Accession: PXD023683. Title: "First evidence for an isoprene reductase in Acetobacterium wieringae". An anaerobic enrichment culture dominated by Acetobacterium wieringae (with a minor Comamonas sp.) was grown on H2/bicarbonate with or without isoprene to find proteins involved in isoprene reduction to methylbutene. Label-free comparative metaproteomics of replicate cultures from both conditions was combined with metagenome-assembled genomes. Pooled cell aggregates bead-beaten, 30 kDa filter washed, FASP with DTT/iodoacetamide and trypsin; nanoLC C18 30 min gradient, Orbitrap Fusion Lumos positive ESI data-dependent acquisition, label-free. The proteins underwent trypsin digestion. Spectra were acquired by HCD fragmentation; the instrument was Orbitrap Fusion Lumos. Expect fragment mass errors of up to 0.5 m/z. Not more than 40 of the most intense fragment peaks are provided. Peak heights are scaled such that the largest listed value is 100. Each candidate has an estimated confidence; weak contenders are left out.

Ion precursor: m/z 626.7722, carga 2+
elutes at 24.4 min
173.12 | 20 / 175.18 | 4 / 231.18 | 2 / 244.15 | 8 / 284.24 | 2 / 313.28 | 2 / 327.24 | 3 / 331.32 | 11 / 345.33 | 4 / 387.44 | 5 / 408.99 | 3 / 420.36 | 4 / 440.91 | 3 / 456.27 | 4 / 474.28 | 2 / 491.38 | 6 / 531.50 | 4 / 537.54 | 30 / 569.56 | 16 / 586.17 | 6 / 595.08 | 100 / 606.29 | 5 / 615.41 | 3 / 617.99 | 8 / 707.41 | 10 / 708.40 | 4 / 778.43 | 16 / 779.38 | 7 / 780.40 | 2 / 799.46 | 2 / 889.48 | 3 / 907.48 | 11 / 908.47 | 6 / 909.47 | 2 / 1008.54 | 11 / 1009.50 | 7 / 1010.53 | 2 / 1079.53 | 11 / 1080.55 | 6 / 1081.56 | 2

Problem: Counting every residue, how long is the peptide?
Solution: The peptide has 10 residues.

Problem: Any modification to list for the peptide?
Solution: The answer is yes: oxidation on M6.

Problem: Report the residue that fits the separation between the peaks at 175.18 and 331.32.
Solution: They sit 156.14 apart, and that matches arginine (R) (residue mass 156.10).

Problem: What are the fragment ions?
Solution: 175.18 y(1) | 331.32 y(2) | 440.91 y(6)(2+) | 569.56 y(9)(2+) | 173.12 b(2) | 244.15 b(3) | 474.28 b(5) | 313.28 y(2)-H2O | 615.41 y(4)-NH3 | 456.27 b(5)-H2O | 345.33 a(4) | 617.99 precursor-H2O(2+)

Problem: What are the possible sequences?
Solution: DGAETM[+15.9949]WDRR
Chance of being right: 98%
Could also be: none found

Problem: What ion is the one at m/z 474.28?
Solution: m/z 474.28 is b(5): the first 5 residues (DGAET), charge 1+.

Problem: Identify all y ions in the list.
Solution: y1, y2, y6 and y9.